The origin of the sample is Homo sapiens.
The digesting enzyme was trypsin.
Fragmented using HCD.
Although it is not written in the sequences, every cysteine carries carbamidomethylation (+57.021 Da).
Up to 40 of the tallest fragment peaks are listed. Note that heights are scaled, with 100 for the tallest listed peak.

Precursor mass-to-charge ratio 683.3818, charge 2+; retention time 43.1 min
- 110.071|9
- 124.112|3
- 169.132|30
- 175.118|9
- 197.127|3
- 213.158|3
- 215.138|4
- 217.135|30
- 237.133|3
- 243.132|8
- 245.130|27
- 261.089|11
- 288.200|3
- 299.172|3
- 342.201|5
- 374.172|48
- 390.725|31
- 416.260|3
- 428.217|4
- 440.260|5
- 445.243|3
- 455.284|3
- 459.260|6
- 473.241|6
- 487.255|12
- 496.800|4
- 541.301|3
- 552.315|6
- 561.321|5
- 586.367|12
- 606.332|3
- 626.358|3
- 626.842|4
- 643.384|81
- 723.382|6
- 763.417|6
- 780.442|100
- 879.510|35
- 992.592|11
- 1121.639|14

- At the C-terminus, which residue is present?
  Arginine, R.

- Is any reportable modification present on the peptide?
  The answer is no.

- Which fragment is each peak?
  175.118 = y1 | 288.200 = y2 | 416.260 = y3 | 586.367 = y5 | 643.384 = y6 | 780.442 = y7 | 390.725 = y7++ | 879.510 = y8 | 440.260 = y8++ | 992.592 = y9 | 496.800 = y9++ | 1121.639 = y10 | 561.321 = y10++ | 626.842 = y11++ | 245.130 = b2 | 374.172 = b3 | 487.255 = b4 | 723.382 = b6 | 626.358 = y6-NH3 | 763.417 = y7-NH3 | 552.315 = y10-H2O++ | 217.135 = a2 | 459.260 = a4 | 213.158 = LV internal | 215.138 = EL-CO internal | 237.133 = VH internal | 243.132 = EL internal | 261.089 = ME internal | 299.172 = GLQ internal | 342.201 = ELV internal | 473.241 = MELV internal | 110.071 = Imm-H

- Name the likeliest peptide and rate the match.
  * LMELVHGGLQLR, probability 0.99

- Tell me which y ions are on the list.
  y1, y2, y3, y5, y6, y7, y8, y9, y10 and y11.

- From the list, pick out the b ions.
  b2, b3, b4 and b6.

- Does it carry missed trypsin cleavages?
  No missed cleavages.

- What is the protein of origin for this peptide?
  Kinesin-like protein KIF25 (KIF25, Q9UIL4), residues 173 to 184.